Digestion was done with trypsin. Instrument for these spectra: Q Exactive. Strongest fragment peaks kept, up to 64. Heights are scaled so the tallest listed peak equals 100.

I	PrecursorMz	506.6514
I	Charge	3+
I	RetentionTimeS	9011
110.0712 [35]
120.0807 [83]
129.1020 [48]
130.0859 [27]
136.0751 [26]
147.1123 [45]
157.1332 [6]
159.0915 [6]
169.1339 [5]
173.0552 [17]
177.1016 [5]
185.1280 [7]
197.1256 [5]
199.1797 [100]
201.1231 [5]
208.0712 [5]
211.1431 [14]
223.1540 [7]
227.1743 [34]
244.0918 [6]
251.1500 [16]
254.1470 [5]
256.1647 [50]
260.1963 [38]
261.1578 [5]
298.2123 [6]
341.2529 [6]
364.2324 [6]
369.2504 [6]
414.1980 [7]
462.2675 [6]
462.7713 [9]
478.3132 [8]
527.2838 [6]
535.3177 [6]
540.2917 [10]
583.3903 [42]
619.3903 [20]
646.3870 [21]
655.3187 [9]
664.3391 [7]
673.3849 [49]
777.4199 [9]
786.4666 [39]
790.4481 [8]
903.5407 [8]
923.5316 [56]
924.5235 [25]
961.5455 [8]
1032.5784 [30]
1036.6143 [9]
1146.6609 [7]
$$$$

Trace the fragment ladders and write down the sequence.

A neutral mass of 1516.932 Da follows from the precursor at m/z 506.6514 with charge 3+.

y-ion series, C-terminus onward, starting at 19.018 (water plus a proton):
y1 147.1123: +128.0945 = K
y2 260.1963: +113.0840 = L/I
y? 673.3849: +413.1886 = a stretch of undetermined residues
y? 786.4666: +113.0817 = L/I
y? 923.5316: +137.0650 = H
y? 1036.6143: +113.0827 = L/I
Mass difference, last y ion to MH+: 481.33 = a stretch of undetermined residues

The b series goes from the N-terminus, and its starting value is a proton (1.007):
b2 227.1743: +226.1670 = a gap consistent with L/I + L/I
b3 298.2123: +71.0380 = A
b4 369.2504: +71.0381 = A

Given the precursor mass, the b ion at 369.2504 and the y ion at 1036.6143 break bonds that are 113.08 apart: L/I

Sequence with mass gaps: [226.1670 Da]AALLHL[413.1886 Da]LK. I and L are not distinguished.

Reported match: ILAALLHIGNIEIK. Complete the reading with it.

- IL: calculated 226.168, observed 226.1670
- GNIE: calculated 413.191, observed 413.1886
Total: 1516.934 Da calculated, 1516.932 Da from the precursor.

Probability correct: 99%
Peak assignments:
* 110.0712 = imm H
* 129.1020 = y1-H2O
* 130.0859 = y1-NH3
* 147.1123 = y1
* 157.1332 = internal LA-CO
* 185.1280 = internal LA
* 199.1797 = a2
* 223.1540 = internal LH-CO
* 227.1743 = b2
* 251.1500 = internal LH
* 256.1647 = internal LAA
* 260.1963 = y2
* 298.2123 = b3
* 341.2529 = a4
* 364.2324 = internal LLH
* 369.2504 = b4
* 414.1980 = internal GNIE
* 462.2675 = y8 2+
* 646.3870 = y12 2+
* 673.3849 = y6
* 786.4666 = y7
* 923.5316 = y8
* 1036.6143 = y9